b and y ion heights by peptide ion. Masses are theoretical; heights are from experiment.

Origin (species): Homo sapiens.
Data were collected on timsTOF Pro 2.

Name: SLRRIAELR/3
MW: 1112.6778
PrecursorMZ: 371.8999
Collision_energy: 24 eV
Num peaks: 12
288.20 17 y2
357.22 81 b3
379.24 100 y6^2+
417.25 13 y3
457.29 50 y7^2+
470.29 27 b8^2+
488.28 36 y4
513.33 39 b4
601.37 13 y5
626.41 12 b5
697.45 98 b6
757.47 43 y6

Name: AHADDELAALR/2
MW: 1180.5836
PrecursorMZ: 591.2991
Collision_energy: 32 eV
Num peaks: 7
359.24 12 y3
510.19 76 b5
543.36 51 y5
672.40 42 y6
787.43 53 y7
902.46 100 y8
973.49 56 y9

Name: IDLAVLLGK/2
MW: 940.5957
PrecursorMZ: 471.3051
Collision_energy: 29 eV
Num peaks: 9
317.22 79 y3
342.20 82 b3
413.24 87 b4
430.30 70 y4
512.31 46 b5
529.37 100 y5
600.41 52 y6
713.49 67 y7
828.52 37 y8

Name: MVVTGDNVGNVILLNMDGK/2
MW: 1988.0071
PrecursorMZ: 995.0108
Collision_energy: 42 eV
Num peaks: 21
231.12 83 b2
330.18 100 b3
431.23 55 b4
450.20 55 y4
564.24 55 y5
603.28 11 b6
677.33 12 y6
717.32 41 b7
790.41 27 y7
816.39 11 b8
903.50 26 y8
1002.57 15 y9
1086.52 12 b11
1116.61 26 y10
1173.63 50 y11
1199.61 11 b12
1272.70 25 y12
1386.74 12 y13
1501.77 16 y14
1558.79 14 y15
1659.84 11 y16

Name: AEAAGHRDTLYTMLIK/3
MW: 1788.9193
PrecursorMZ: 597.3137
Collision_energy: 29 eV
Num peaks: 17
260.20 21 y2
272.12 24 b3
343.16 57 b4
593.29 100 b11^2+
605.37 54 y5
643.81 12 b12^2+
693.34 59 b7
709.33 34 b13^2+
724.39 40 y12^2+
759.91 83 y13^2+
768.43 46 y6
795.43 20 y14^2+
822.41 31 b15^2+
859.95 58 y15^2+
881.52 23 y7
1022.50 11 b10
1097.59 10 y9

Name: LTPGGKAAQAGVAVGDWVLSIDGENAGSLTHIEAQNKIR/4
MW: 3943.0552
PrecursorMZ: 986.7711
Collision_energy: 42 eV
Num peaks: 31
288.20 54 y2
429.74 43 y7^2+
476.76 74 b11^2+
526.30 23 b12^2+
561.82 81 b13^2+
611.35 43 b14^2+
639.86 41 b15^2+
658.40 11 y5
697.38 100 b16^2+
790.41 82 b17^2+
824.46 10 b9
826.45 25 y15^2+
839.95 45 b18^2+
858.48 30 y7
890.97 39 y16^2+
896.49 25 b19^2+
919.48 11 y17^2+
976.99 59 y18^2+
1033.53 26 y19^2+
1051.59 37 b12
1077.05 33 y20^2+
1108.62 22 y9
1122.63 35 b13
1133.59 75 y21^2+
1183.13 13 y22^2+
1221.69 10 b14
1278.72 42 b15
1333.68 42 y24^2+
1362.19 32 y25^2+
1411.73 12 y26^2+
1447.24 52 y27^2+

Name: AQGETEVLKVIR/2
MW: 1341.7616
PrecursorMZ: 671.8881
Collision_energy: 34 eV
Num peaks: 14
257.12 12 b3
386.17 96 b4
387.27 68 y3
515.37 24 y4
616.26 26 b6
628.45 29 y5
715.33 25 b7
727.52 33 y6
856.56 29 y7
957.61 79 y8
1055.57 47 b10
1086.65 13 y9
1143.67 100 y10
1168.66 29 b11

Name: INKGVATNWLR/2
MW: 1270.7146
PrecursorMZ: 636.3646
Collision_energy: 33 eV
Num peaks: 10
413.25 41 b4
512.32 29 b5
588.33 25 y4
684.40 25 b7
689.37 21 y5
760.41 22 y6
859.48 22 y7
916.50 100 y8
1044.59 27 y9
1158.64 35 y10

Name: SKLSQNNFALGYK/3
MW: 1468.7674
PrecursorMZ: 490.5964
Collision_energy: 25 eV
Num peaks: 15
310.18 26 y2
329.22 56 b3
367.20 49 y3
416.25 20 b4
460.24 31 b8^2+
480.28 100 y4
544.31 8 b5
551.32 76 y5
571.29 38 y10^2+
658.35 29 b6
698.39 26 y6
772.39 31 b7
812.43 7 y7
919.46 7 b8
990.50 25 b9

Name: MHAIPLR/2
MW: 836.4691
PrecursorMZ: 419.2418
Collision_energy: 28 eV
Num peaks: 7
269.11 24 b2
340.14 32 b3
385.26 34 y3
453.23 16 b4
498.34 47 y4
569.38 100 y5
706.44 19 y6

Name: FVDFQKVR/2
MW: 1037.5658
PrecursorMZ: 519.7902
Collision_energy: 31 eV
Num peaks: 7
247.14 26 b2
362.17 32 b3
402.28 7 y3
530.34 35 y4
677.41 16 y5
792.44 100 y6
891.50 16 y7

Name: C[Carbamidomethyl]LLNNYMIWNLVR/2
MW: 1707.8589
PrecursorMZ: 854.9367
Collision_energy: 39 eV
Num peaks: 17
274.12 100 b2
387.21 89 b3
387.27 45 y3
501.25 26 b4
501.31 75 y4
615.29 61 b5
687.39 47 y5
778.36 20 b6
800.48 56 y6
909.40 27 b7
931.52 34 y7
1022.48 8 b8
1094.58 17 y8
1208.62 8 y9
1322.60 23 b10
1322.67 54 y10
1435.75 46 y11

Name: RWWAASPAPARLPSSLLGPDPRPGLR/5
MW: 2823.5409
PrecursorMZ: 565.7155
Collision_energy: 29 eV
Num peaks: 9
343.19 44 b2
348.22 100 y6^2+
379.69 94 b6^2+
442.28 77 y4
600.30 83 b4
671.34 17 b5
695.43 16 y6
950.05 16 y18^2+
964.53 61 y9

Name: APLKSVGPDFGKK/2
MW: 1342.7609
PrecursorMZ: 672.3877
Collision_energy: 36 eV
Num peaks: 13
275.21 40 y2
282.18 75 b3
332.23 51 y3
410.28 100 b4
479.30 33 y4
596.38 18 b6
691.38 99 y6
748.40 31 y7
847.47 36 y8
865.48 14 b9
934.50 82 y9
1062.59 33 y10
1175.68 31 y11